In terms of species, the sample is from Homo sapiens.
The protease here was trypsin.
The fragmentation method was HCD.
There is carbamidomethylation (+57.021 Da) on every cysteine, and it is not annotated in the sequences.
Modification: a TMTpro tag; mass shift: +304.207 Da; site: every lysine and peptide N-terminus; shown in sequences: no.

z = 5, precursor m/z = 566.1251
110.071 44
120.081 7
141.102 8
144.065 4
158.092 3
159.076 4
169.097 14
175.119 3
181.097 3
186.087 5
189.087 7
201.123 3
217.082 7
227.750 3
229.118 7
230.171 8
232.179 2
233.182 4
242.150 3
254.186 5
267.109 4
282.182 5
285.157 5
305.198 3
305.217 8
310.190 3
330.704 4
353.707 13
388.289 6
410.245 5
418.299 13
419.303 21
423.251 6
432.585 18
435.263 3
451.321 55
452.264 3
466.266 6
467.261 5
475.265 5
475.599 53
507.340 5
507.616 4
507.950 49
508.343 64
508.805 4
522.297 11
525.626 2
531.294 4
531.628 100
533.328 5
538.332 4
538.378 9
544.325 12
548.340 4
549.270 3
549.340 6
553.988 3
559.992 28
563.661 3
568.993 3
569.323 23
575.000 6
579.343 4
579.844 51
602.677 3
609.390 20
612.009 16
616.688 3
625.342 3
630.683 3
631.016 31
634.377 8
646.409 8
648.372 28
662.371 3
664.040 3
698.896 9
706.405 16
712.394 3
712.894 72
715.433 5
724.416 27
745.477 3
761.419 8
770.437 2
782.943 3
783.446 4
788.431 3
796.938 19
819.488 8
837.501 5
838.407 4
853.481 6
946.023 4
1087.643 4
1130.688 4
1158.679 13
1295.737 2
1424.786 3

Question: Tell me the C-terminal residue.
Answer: K, that is, lysine.

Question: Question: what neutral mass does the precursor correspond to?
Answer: Neutral mass: 2825.589 Da; formula: (m/z − 1.00728) × 5.

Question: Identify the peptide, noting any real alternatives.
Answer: RLEAELAAHEPAIQGVLDTGK
Certainty: 0.98

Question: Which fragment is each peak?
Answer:
531.628 → b12³⁺
712.894 → b10²⁺
508.343 → y2
451.321 → y1
475.599 → b10³⁺
579.844 → b8²⁺
507.950 → b11³⁺
110.071 → immonium H
631.016 → b15³⁺
648.372 → b9²⁺
724.416 → y4
569.323 → b13³⁺
609.390 → y3
796.938 → b12²⁺
432.585 → b9³⁺
612.009 → b14³⁺
706.405 → y4-H2O
169.097 → int. PA
1158.679 → b8
353.707 → y4-H2O²⁺
544.325 → b7²⁺
761.419 → b11²⁺
305.217 → whole tag
819.488 → y5-H2O
141.102 → int. PA-CO
229.118 → int. LD
189.087 → int. DT-CO
217.082 → int. DT
853.481 → b13²⁺
282.182 → int. PAI
410.245 → y5-H2O²⁺
186.087 → int. QG
467.261 → int. PAIQG
285.157 → int. QGV
837.501 → y5
1130.688 → a8
946.023 → b15²⁺
1087.643 → b7
508.805 → b6²⁺
159.076 → int. TG
267.109 → int. HE
305.198 → y3²⁺
201.123 → int. LD-CO
664.040 → b16³⁺
1424.786 → b10
452.264 → b5²⁺
158.092 → int. QG-CO
242.150 → int. IQ
788.431 → b12-NH3²⁺
1295.737 → b9

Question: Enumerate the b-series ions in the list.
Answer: b5, b6, b7, b8, b9, b10, b11, b12, b13, b14, b15 and b16.

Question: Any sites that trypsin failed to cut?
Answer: The count is 1, after R1.